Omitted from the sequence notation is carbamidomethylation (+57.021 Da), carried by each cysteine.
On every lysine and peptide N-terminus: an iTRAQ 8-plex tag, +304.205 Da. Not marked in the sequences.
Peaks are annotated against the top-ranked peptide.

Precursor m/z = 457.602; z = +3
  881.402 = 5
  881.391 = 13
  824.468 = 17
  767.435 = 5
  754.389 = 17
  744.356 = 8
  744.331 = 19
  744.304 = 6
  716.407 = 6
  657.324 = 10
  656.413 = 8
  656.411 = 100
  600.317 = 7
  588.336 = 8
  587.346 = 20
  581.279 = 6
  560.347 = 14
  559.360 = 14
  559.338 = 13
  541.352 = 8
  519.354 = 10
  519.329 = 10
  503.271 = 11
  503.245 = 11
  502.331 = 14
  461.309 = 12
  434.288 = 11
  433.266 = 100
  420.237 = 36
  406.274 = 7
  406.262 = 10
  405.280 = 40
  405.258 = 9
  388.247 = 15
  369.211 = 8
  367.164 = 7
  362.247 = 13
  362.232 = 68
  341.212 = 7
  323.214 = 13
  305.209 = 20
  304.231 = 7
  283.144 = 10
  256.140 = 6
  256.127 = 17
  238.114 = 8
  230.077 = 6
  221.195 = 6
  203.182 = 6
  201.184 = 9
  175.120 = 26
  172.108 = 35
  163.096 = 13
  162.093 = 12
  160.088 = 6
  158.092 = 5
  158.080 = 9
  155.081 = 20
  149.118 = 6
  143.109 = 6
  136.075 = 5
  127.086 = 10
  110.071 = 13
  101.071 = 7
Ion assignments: 433.266 b2, 656.411 y6, 362.232 b1, 405.280 a2, 175.120 y1, 155.081 internal PG, 587.346 b4, 256.127 internal PGT, 824.468 y8-17, 502.331 y4, 559.360 y5, 127.086 internal PG-28, 369.211 internal PGTI, 541.352 y5-18, 101.071 immonium Q, 767.435 y7-17, 158.092 y1-17
Shortlist:
#1 GAPGQPGTILR (99%)
Formula: C53[13C]7H103N18[15N]O17
Bond coverage: 7 of 10
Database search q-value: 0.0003
Species: Felis catus
Observed mass: 1369.784 Da
Order taken from the database: P3-G4, T8-L10

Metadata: The sample analysed here came from Felis catus. Sample conditions: time: 7 days post-infection. Digestion: trypsin. The instrument in this experiment was TripleTOF 5600.